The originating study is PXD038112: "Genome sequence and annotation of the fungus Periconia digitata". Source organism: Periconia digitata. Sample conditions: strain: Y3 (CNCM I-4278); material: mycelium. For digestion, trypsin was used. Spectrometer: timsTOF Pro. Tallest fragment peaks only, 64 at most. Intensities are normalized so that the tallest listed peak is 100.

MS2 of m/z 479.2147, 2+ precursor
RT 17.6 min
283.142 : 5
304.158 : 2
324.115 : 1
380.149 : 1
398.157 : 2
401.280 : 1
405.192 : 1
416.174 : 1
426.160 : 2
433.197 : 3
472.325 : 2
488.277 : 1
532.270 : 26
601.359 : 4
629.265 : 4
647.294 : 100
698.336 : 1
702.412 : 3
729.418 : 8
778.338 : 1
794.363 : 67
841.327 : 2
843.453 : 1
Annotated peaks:
283.142,a(2)
304.158,y(2)
416.174,y(3)-NH3
426.160,b(3)
433.197,y(3)
532.270,y(4)
647.294,y(5)
794.363,y(6)
Matches: {"YFDVEER": "99%"}
Modified residues: none; Formula: C43H60N10O15; Precursor mass error: -9.5 ppm; Protein: Glutamate decarboxylase (PDIGIT_LOCUS9837, A0A9W4UKU9); Location: 198-204; Organism: Periconia digitata; Neutral mass: 956.415 Da; Order not fixed by the main ion series: E6-R7